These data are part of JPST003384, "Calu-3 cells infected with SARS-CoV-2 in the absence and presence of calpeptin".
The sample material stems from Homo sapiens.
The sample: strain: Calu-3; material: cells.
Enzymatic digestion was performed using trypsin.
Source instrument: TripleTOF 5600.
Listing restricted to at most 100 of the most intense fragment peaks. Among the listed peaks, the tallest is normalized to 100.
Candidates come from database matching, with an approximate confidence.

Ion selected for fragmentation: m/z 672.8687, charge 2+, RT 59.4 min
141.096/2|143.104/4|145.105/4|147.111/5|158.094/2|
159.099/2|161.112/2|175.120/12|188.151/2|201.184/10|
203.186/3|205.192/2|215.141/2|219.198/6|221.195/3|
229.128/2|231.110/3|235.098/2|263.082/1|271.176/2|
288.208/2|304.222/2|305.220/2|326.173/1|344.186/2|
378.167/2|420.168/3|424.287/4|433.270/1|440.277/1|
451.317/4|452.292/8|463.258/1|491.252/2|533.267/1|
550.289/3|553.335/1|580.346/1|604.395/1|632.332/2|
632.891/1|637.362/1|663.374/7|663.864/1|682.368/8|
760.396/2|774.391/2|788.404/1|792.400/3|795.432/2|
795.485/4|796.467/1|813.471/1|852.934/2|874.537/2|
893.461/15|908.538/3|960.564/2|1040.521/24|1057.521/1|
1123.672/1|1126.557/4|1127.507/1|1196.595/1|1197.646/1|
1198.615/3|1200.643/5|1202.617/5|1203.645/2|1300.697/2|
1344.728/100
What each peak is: 175.120 (y1) | 288.208 (y2) | 550.289 (y4) | 663.374 (y5) | 792.400 (y6) | 893.461 (y7) | 553.335 (b2) | 682.368 (b3) | 908.538 (b5) | 1057.521 (b6) | 158.094 (y1-17) | 271.176 (y2-17) | 420.168 (y3-17) | 533.267 (y4-17) | 774.391 (y6-18) | 424.287 (a1) | 663.864 (prec-18^2) | 326.173 (internal TEI-18) | 344.186 (internal TEI)
Suggested sequence: [+304.2054]-FTEILC[+45.9877]LR
How sure: 99%
Modified residues: an iTRAQ 8-plex tag on the N-terminus and methylthio (MMTS) blocking on C6
Molecular formula: C53[13C]7H101N14[15N]O15S2
Calculated mass: 1343.7248 Da
Mass error: -1.5 ppm
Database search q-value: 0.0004
Protein: Annexin A3 (ANXA3, P12429)
Protein's organism: Homo sapiens